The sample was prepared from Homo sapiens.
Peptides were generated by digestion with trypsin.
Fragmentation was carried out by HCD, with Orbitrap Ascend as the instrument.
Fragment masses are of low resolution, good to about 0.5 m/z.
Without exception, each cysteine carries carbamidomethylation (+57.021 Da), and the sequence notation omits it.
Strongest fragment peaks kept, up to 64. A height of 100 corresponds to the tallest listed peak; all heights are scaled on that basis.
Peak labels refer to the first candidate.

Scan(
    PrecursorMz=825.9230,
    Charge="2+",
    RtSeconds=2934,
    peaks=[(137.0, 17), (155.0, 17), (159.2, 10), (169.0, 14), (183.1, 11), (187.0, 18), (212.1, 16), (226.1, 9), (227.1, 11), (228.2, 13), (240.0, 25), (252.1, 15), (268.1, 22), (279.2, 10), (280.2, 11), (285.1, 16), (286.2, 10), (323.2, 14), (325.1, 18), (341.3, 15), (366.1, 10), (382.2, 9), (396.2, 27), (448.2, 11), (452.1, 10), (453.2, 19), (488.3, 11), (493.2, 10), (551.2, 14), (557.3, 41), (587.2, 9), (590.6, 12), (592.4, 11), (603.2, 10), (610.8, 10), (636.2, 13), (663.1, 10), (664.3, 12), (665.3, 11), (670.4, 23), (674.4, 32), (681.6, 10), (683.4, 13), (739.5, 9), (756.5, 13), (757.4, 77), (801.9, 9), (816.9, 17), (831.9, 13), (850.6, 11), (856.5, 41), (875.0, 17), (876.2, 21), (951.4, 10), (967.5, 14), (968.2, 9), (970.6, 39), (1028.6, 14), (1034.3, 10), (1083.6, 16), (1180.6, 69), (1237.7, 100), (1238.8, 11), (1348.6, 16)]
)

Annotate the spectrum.
y1+ 155.0
y2+ 212.1
y3+ 341.3
y5+ 557.3
y6+ 670.4
y7+ 757.4
y8+ 856.5
y9+ 970.6
y10+ 1083.6
y11+ 1180.6
y12+ 1237.7
y13++ 683.4
b2+ 187.0
b3+ 286.2
y1-H2O+ 137.0
y3-H2O+ 323.2
y13-H2O++ 674.4
b2-H2O+ 169.0
b3-H2O+ 268.1
b4-H2O+ 396.2
b6-NH3+ 551.2
b7-NH3+ 664.3
a2+ 159.2
y4-NH3+ or b5-H2O+ 453.2
precursor-H2O++ 816.9
y12+ isotope 1238.8

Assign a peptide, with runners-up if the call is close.
EGVQGPLNVSLSEEGK[Label:13C(6)15N(2)]
Probability correct: 99%

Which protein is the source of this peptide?
Nucleoprotein TPR (TPR, P12270), residues 1176 to 1191.